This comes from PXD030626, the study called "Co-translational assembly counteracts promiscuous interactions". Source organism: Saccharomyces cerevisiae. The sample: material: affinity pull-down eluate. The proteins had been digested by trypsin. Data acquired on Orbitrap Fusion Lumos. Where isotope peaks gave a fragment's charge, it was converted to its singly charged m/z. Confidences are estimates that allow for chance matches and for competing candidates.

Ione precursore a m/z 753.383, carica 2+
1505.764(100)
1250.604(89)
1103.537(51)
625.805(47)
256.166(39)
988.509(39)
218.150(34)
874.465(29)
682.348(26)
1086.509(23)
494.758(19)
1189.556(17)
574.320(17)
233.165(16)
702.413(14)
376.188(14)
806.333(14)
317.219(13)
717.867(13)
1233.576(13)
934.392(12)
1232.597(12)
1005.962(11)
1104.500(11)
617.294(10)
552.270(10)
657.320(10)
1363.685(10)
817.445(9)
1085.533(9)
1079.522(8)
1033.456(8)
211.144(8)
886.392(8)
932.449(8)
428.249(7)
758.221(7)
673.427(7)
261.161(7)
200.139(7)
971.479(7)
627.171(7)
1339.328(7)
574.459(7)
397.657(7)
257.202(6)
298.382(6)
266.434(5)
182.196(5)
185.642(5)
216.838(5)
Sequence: AAIFDNGDKEQVAK
Confidence: 99%
Modifications: none; Chemical formula: C65H104N18O23; Share of listed intensity explained: 81%; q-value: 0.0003; Source protein: Glutamate--tRNA ligase, cytoplasmic (GUS1, P46655); Organism: Saccharomyces cerevisiae; Measured neutral mass: 1504.751 Da; Residues whose order the peaks leave open: E10-Q11, A13-K14
Explained peaks:
m/z 1505.764: p
m/z 1250.604: y11
m/z 1103.537: y10
m/z 625.805: y11^2+
m/z 256.166: b3
m/z 988.509: y9
m/z 218.150: y2
m/z 874.465: y8
m/z 682.348: y12^2+
m/z 1086.509: y10-NH3
m/z 494.758: y9^2+
m/z 1189.556: b11
m/z 574.320: y5
m/z 233.165: IF-CO internal
m/z 702.413: y6
m/z 376.188: IFD internal
m/z 317.219: y3
m/z 717.867: y13^2+
m/z 1233.576: y11-NH3
m/z 1232.597: y11-H2O
m/z 617.294: y11-NH3^2+
m/z 552.270: y10^2+
m/z 1363.685: y12
m/z 817.445: y7
m/z 1085.533: y10-H2O
m/z 932.449: b9
m/z 428.249: y4-NH3
m/z 261.161: IF internal
m/z 200.139: y2-H2O
m/z 971.479: y9-NH3